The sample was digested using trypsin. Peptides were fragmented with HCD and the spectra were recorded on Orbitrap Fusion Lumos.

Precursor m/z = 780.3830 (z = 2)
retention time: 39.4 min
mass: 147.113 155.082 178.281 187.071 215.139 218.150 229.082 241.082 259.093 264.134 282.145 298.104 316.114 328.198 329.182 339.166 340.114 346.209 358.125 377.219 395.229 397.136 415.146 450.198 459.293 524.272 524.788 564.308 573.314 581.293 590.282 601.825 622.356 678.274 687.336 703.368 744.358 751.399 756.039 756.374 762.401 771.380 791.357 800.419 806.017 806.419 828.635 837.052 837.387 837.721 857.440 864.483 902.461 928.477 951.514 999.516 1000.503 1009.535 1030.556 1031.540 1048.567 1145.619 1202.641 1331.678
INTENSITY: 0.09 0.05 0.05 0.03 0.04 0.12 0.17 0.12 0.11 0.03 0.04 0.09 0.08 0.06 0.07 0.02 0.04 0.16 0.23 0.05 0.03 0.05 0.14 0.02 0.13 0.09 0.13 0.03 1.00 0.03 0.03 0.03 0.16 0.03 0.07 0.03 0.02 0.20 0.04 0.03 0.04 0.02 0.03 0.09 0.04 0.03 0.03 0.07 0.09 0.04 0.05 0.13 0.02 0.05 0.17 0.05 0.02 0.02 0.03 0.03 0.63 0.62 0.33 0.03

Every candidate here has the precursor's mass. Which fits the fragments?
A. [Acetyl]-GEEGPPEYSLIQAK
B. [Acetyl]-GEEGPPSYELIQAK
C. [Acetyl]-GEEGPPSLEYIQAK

C
Series b and y, matched ions: 15 for A, 16 for B and 18 for C.

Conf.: 99%
Annotation: y1 at 147.113, y2 at 218.150, y3 at 346.209, y4 at 459.293, y5 at 622.356, y6 at 751.399, y7 at 864.483, y8 at 951.514, y9 at 1048.567, y9(2+) at 524.788, y10 at 1145.619, y10(2+) at 573.314, y11 at 1202.641, y11(2+) at 601.825, y12 at 1331.678, b2 at 229.082, b3 at 358.125, b4 at 415.146, y3-18 at 328.198, y3-17 at 329.182, y9-18 at 1030.556, y9-17 at 1031.540, y10-18(2+) at 564.308, b3-18 at 340.114, b4-18 at 397.136, b7-18 at 678.274, b8-18 at 791.357, prec-18(2+) at 771.380, int GP at 155.082, int EG at 187.071, int EE-18 at 241.082, int EE at 259.093, int PPS-18 at 264.134, int PPS at 282.145, int EEG-18 at 298.104, int EEG at 316.114, int GPPS at 339.166, int PPSL at 395.229, int PPSLE at 524.272, int PSLEY at 590.282, int PPSLEY at 687.336, int PSLEYI at 703.368